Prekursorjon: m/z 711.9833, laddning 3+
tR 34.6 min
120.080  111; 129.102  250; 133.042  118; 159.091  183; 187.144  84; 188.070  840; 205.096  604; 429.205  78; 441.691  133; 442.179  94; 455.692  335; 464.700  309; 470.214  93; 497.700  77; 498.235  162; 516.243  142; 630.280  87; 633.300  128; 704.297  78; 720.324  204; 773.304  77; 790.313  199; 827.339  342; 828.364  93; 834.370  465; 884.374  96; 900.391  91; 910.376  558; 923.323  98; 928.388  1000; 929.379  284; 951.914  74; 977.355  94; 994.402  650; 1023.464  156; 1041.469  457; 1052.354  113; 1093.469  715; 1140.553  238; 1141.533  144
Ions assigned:
120.08 imm F
133.04 imm C(cam)
159.09 imm W
205.10 y1
455.69 b9-H2O++
464.70 b9++
470.21 b4
497.70 y9++
633.30 y6
720.32 y7
827.34 b8
834.37 y8
900.39 a9
910.38 b9-H2O
928.39 b9
994.40 y9
1023.46 b10-H2O
1041.47 b10
1093.47 y10
Top candidate: FNAHGDANTIVC(cam)NSKDGGAW
P(correct): 0.90
Precursor mass error: -2.5 ppm
Source protein: Galectin-1 (LGALS1, P09382)
Organism: Homo sapiens
Neutral mass: 2132.928 Da

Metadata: Biological source: Homo sapiens. Fragmentation = HCD.